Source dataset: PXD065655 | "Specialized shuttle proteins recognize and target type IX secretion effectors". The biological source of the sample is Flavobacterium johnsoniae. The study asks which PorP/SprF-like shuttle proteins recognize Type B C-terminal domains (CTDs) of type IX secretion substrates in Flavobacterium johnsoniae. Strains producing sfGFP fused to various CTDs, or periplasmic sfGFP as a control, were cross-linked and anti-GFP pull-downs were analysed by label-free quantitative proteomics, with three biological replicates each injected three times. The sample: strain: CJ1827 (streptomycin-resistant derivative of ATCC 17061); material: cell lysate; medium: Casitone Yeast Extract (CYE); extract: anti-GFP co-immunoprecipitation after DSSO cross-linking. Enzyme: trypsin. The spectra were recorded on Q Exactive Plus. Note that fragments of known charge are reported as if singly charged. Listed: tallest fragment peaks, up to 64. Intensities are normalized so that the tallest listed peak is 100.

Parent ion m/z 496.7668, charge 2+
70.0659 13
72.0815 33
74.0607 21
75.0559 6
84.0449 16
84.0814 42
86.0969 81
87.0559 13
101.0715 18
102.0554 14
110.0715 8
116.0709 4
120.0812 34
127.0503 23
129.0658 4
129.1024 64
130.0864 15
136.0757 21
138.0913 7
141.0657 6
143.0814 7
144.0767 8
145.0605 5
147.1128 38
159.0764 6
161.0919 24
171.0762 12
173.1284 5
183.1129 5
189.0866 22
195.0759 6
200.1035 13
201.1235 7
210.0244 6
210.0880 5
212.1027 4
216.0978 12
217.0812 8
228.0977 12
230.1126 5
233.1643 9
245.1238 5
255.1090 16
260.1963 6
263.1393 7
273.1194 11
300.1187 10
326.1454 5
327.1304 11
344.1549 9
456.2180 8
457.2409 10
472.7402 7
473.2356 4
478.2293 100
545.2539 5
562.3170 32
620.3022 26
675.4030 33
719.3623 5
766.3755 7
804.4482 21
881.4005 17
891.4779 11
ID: TSELSSQLK, probability 0.99
Precursor mass error: +0.5 ppm
Matched intensity: 47%
Bond coverage: 6 of 8
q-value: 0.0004
Neutral mass: 991.519 Da
Residues the ladder does not order: S5-Q7
Fragment ions: 74.0607 is a1, 84.0449 is imm E-H2O, 84.0814 is imm K-NH3, 86.0969 is imm L/I, 101.0715 is imm Q, 102.0554 is imm E, 129.1024 is y1-H2O, 130.0864 is y1-NH3, 147.1128 is y1, 161.0919 is a2, 171.0762 is b2-H2O, 189.0866 is b2, 260.1963 is y2, 300.1187 is b3-H2O, 562.3170 is y5, 675.4030 is y6, 804.4482 is y7, 891.4779 is y8